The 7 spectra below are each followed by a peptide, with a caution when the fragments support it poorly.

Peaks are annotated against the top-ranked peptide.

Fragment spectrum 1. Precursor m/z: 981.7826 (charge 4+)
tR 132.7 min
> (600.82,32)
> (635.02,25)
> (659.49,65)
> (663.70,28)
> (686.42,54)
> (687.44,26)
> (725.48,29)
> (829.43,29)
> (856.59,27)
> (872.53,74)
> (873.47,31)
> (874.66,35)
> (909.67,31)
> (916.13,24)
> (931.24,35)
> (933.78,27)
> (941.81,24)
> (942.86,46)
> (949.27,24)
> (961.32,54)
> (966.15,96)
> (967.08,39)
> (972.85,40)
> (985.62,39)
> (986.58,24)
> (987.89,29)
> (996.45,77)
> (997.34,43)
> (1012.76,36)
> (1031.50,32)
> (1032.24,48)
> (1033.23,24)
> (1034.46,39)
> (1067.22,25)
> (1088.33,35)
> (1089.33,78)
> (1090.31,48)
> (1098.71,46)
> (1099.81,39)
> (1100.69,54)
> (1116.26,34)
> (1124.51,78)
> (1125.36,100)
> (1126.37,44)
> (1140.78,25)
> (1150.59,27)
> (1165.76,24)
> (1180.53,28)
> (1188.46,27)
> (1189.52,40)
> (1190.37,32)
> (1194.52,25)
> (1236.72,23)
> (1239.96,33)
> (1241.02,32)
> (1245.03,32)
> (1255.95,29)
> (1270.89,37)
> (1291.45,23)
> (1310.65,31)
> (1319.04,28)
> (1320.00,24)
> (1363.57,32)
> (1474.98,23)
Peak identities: [(725.48, "y4"), (1034.46, "y7 +GHD"), (1291.45, "y19^2+"), (1363.57, "y21^2+ +SG"), (686.42, "b4"), (872.53, "b5 +W"), (985.62, "b6 +L"), (1098.71, "b7 +L"), (966.15, "b16^2+"), (1067.22, "b17^2+ +W[Oxidation]"), (1236.72, "b18-H2O^2+"), (687.44, "b4 isotope"), (986.58, "b6 isotope"), (1099.81, "b7 isotope")]
Rank 1: [TMT6plex]-INTQWLLTSGTTEANAW[Oxidation]K[TMT6plex]STLVGHDTFTK[TMT6plex] (confidence 65%)

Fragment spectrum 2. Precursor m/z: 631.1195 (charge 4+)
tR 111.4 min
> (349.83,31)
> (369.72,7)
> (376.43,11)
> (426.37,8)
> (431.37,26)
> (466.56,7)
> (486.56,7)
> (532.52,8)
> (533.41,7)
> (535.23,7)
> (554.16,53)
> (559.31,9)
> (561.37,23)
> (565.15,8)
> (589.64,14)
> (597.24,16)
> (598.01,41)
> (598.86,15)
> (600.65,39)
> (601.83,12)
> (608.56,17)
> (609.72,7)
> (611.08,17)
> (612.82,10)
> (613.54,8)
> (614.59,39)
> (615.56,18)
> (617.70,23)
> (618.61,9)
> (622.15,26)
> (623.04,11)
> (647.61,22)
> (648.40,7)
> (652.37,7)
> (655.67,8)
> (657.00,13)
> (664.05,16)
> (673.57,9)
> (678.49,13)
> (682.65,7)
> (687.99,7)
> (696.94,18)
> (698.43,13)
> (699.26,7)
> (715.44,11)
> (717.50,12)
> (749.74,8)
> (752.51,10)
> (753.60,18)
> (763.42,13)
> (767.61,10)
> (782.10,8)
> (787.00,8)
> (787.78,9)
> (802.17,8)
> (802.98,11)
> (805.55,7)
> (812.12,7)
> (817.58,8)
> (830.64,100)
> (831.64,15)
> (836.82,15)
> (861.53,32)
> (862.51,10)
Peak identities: [(376.43, "y1 +K[TMT6plex]"), (598.01, "y8^2+"), (647.61, "y9^2+ +V"), (696.94, "y10^2+ +V"), (753.60, "y11^2+ +L"), (782.10, "y12^2+ +G"), (830.64, "y13^2+ +P"), (554.16, "y13^3+"), (561.37, "b3 +[TMT6plex]-AFL"), (698.43, "b4 +H"), (349.83, "b4^2+"), (861.53, "b5 +Y"), (614.59, "b9^2+"), (664.05, "b10^2+ +V"), (687.99, "y10-H2O^2+"), (699.26, "b4 isotope"), (862.51, "b5 isotope")]
Rank 1: [TMT6plex]-AFLHYPGLVVPQPQRPDK[TMT6plex] selected as M+1 (confidence 99%)
Mods: a TMT 6/10/11-plex tag on the N-terminus and a TMT 6/10/11-plex tag on K18
Chemical formula: C113[13C]8H188N28[15N]2O28
Stretches of unproven order: A1-L3, P11-D17

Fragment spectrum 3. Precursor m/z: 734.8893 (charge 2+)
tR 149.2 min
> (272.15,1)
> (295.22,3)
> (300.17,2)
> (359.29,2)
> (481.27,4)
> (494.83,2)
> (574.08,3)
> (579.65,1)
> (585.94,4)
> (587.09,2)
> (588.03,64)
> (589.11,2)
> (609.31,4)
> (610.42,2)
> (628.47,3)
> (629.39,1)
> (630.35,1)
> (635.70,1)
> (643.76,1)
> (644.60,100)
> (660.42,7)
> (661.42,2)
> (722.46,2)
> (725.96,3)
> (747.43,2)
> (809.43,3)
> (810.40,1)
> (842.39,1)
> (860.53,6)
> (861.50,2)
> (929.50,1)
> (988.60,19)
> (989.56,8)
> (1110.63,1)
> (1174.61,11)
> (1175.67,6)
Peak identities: [(295.22, "y2 +LY"), (481.27, "y3 +W"), (609.31, "y4 +Q"), (809.43, "y6 +SL"), (359.29, "b1 +[TMT6plex]-E"), (660.42, "b4 +MGL"), (747.43, "b5 +S"), (860.53, "b6 +L"), (988.60, "b7 +Q"), (1174.61, "b8 +W"), (725.96, "parent-H2O^2+"), (610.42, "y4 isotope"), (661.42, "b4 isotope"), (810.40, "y6 isotope"), (861.50, "b6 isotope"), (989.56, "b7 isotope"), (1175.67, "b8 isotope")]
Rank 1: [TMT6plex]-EMGLSLQWLY (confidence 99%)
Mods: a TMT 6/10/11-plex tag on the N-terminus
Chemical formula: C66[13C]4H106N13[15N]O18S
Precursor mass error: +0.4 ppm
Stretches of unproven order: M2-L4, L9-Y10

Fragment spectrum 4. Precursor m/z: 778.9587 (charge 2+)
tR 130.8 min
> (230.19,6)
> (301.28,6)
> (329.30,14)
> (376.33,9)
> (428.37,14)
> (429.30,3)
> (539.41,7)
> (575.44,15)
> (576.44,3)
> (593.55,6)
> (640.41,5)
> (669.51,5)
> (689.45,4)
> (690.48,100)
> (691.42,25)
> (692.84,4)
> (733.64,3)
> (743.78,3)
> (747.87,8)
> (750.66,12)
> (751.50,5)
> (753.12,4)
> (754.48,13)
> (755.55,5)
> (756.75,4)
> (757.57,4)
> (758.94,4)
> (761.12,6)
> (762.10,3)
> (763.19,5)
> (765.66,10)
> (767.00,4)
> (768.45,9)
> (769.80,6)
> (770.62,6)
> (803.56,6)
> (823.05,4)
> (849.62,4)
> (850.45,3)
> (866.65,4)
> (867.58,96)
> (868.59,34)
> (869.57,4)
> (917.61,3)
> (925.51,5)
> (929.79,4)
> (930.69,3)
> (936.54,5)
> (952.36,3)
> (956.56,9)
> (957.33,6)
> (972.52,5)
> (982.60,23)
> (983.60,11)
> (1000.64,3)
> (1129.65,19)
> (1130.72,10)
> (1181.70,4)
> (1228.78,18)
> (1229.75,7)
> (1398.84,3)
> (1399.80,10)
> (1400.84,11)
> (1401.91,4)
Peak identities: [(376.33, "y1 +K[TMT6plex]"), (539.41, "y2 +Y"), (640.41, "y3 +T"), (754.48, "y4 +N"), (867.58, "y5 +L"), (982.60, "y6 +N[Deamidated]"), (1129.65, "y7 +F"), (1228.78, "y8 +V"), (329.30, "b1 +[TMT6plex]-V"), (428.37, "b2 +V"), (575.44, "b3 +F"), (690.48, "b4 +N[Deamidated]"), (803.56, "b5 +L"), (917.61, "b6 +N"), (1181.70, "b8 +TY"), (849.62, "y5-H2O"), (1000.64, "b7-H2O"), (301.28, "a1"), (429.30, "b2 isotope"), (576.44, "b3 isotope"), (691.42, "b4 isotope"), (755.55, "y4 isotope"), (868.59, "y5 isotope"), (983.60, "y6 isotope"), (1130.72, "y7 isotope"), (1229.75, "y8 isotope")]
Rank 1: [TMT6plex]-VVFN[Deamidated]LNTYK[TMT6plex] (confidence 99%)
Mods: a TMT 6/10/11-plex tag on the N-terminus, deamidation on N4 and a TMT 6/10/11-plex tag on K9
Chemical formula: C68[13C]8H119N13[15N]2O19
Precursor mass error: +0.8 ppm
Stretches of unproven order: none

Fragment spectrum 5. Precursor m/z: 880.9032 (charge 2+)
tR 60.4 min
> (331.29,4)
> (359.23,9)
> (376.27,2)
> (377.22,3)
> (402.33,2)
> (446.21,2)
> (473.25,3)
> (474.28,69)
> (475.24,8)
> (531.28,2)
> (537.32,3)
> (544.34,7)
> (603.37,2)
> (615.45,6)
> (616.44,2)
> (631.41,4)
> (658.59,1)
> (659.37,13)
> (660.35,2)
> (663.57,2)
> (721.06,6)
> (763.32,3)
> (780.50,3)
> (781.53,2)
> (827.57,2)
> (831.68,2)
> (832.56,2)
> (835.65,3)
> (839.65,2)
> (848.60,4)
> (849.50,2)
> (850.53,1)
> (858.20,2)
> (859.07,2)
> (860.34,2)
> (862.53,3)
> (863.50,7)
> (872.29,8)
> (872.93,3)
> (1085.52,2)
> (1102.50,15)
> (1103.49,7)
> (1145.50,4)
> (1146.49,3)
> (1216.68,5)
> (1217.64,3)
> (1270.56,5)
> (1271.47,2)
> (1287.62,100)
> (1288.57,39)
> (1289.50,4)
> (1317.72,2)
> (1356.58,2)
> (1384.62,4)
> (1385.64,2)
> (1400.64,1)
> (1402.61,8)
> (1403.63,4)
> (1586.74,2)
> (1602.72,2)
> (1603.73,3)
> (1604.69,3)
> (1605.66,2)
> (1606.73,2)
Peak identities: [(603.37, "y5"), (763.32, "y6 +C[Carbamidomethyl]"), (1102.50, "y9 +PQN"), (1287.62, "y11 +GQ"), (1402.61, "y12 +N[Deamidated]"), (359.23, "b1 +[TMT6plex]-E"), (474.28, "b2 +N[Deamidated]"), (531.28, "b3 +G"), (659.37, "b4 +Q"), (1400.64, "b11"), (1586.74, "b12 +W"), (860.34, "y7-NH3"), (1270.56, "y11-NH3"), (1384.62, "y12-H2O"), (331.29, "a1"), (446.21, "a2"), (631.41, "a4"), (475.24, "b2 isotope"), (660.35, "b4 isotope"), (1103.49, "y9 isotope"), (1271.47, "y11-NH3 isotope"), (1288.57, "y11 isotope"), (1403.63, "y12 isotope")]
Rank 1: [TMT6plex]-EN[Deamidated]GQPQNC[Carbamidomethyl]GGQWR (confidence 98%)
Mods: a TMT 6/10/11-plex tag on the N-terminus, deamidation on N2 and carbamidomethylation on C8
Chemical formula: C69[13C]4H110N23[15N]O25S
Precursor mass error: +1.1 ppm
Stretches of unproven order: P5-N7, G9-Q11

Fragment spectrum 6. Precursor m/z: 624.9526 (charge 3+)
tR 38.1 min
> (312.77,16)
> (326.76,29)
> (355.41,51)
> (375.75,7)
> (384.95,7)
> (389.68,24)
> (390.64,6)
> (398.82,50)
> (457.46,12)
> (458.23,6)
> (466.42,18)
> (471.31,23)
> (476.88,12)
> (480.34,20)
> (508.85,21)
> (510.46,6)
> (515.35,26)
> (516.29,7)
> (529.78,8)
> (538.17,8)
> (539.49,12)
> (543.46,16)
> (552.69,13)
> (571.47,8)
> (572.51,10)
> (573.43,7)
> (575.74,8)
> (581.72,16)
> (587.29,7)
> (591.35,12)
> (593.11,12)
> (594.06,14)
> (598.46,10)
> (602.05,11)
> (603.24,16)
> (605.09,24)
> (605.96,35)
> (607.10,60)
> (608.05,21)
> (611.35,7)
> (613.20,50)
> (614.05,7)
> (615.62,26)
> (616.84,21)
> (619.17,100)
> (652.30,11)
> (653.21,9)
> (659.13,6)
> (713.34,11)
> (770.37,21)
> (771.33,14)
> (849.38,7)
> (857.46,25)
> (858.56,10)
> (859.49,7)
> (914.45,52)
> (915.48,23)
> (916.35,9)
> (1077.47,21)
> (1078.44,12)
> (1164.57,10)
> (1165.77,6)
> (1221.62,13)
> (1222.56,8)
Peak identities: [(713.34, "y7"), (770.37, "y8 +G"), (857.46, "y9 +S"), (914.45, "y10 +G"), (1077.47, "y11 +Y"), (539.49, "y11^2+"), (1164.57, "y12 +S"), (1221.62, "y13 +G"), (611.35, "y13^2+"), (515.35, "b5"), (652.30, "b6 +H"), (326.76, "b6^2+"), (355.41, "b7^2+ +G"), (398.82, "b8^2+ +S"), (480.34, "b9^2+ +Y"), (508.85, "b10^2+ +G"), (471.31, "b9-H2O^2+"), (543.46, "b11-H2O^2+"), (619.17, "parent-H2O^3+"), (516.29, "b5 isotope"), (858.56, "y9 isotope"), (915.48, "y10 isotope"), (1078.44, "y11 isotope"), (1165.77, "y12 isotope"), (1222.56, "y13 isotope")]
Rank 1: [TMT6plex]-GGGGGHGSYGSGSSSGGYR (confidence 99%)
Mods: a TMT 6/10/11-plex tag on the N-terminus
Chemical formula: C73[13C]4H114N25[15N]O29
Precursor mass error: +0.5 ppm
Stretches of unproven order: G1-G5, S13-R19

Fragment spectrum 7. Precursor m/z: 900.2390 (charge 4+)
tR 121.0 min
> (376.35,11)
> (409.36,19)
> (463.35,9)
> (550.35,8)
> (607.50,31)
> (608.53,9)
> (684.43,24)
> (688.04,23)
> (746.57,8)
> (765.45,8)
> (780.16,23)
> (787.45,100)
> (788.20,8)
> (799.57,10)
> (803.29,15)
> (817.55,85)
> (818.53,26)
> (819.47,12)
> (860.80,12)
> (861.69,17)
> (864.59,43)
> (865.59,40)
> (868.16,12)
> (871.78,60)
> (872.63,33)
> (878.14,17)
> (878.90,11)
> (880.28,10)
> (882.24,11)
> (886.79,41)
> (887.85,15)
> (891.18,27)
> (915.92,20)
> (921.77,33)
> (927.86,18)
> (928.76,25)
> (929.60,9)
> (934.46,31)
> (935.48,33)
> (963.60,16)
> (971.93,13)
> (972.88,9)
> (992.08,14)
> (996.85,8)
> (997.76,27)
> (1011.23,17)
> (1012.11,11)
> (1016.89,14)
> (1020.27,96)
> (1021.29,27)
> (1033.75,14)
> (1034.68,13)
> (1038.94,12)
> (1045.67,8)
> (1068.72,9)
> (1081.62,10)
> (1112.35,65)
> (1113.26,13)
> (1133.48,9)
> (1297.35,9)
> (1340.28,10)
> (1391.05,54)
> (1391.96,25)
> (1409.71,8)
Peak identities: [(376.35, "y1 +K[TMT6plex]"), (463.35, "y2 +S"), (550.35, "y3 +S"), (607.50, "y4 +G"), (817.55, "y6 +PL"), (409.36, "y6^2+"), (688.04, "y12^2+"), (780.16, "y14^2+ +PS"), (880.28, "y16^2+ +SL"), (928.76, "y17^2+ +P"), (996.85, "y18^2+ +H"), (684.43, "b6"), (935.48, "b9 +PGP"), (871.78, "b17^2+"), (963.60, "b19^2+ +PS"), (1020.27, "b20^2+ +L"), (1068.72, "b21^2+ +P"), (1112.35, "b22^2+ +S"), (1340.28, "b27^2+"), (1391.05, "b28^2+ +T"), (799.57, "y6-H2O"), (1011.23, "b20-H2O^2+"), (608.53, "y4 isotope"), (818.53, "y6 isotope")]
Rank 1: [TMT6plex]-ASAGPAPGPVVTAEGLHPSLPSPTGNSTPLGSSK[TMT6plex] selected as M+1 (confidence 98%)
Mods: a TMT 6/10/11-plex tag on the N-terminus and a TMT 6/10/11-plex tag on K34
Chemical formula: C152[13C]8H260N40[15N]2O51
Stretches of unproven order: A1-A6, P7-P9, V10-L16, P23-S27, P29-L30

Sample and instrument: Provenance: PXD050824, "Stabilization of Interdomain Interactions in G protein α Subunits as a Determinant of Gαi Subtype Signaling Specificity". Sample species: Homo sapiens. Protease: trypsin. The spectra come from Orbitrap Fusion, and fragmentation was by CID. MS2 resolution: low (0.5 m/z tolerance).